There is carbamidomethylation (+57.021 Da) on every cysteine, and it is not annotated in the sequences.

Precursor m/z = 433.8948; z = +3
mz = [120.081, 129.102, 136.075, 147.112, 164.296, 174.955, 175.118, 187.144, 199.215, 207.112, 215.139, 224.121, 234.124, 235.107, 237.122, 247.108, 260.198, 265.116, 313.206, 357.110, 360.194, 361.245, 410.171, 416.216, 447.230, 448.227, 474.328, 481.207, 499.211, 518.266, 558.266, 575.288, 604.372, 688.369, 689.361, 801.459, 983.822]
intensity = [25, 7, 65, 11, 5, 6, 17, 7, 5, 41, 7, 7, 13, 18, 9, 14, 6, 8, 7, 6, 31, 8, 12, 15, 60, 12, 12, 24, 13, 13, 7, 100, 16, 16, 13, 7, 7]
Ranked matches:
1. AYYTLIGASGQR (high, 99%)
Calculated monoisotopic mass: 1298.6619 Da; Mass error: +0.5 ppm; Intensity explained: 71%; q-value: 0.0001; Species: Homo sapiens; Measured neutral mass: 1298.663 Da; Termini: one end was not made by the enzyme; Order not fixed by the main ion series: A1-Y2, Y3-T4, G10-Q11
Labelled peaks: {"136.075": "imm Y", "175.118": "y(1)", "187.144": "internal TL-CO", "207.112": "a(2)", "215.139": "internal TL", "224.121": "y(4)^2", "235.107": "b(2)", "237.122": "internal YT-CO", "247.108": "internal YT-H2O", "265.116": "internal YT", "360.194": "y(3)", "447.230": "y(4)", "481.207": "b(4)-H2O", "499.211": "b(4)", "518.266": "y(5)", "558.266": "y(6)-NH3", "575.288": "y(6)", "688.369": "y(7)", "801.459": "y(8)"}

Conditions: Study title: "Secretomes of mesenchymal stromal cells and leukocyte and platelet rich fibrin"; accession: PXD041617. The sample derives from Homo sapiens. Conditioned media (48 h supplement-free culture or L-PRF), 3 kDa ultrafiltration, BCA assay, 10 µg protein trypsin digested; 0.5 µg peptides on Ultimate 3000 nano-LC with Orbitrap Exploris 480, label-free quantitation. Experimental condition: material: L-PRF conditioned medium; extract: conditioned medium, 3 kDa ultrafiltration. The peptides come from proteins digested with trypsin. Fragmentation = HCD.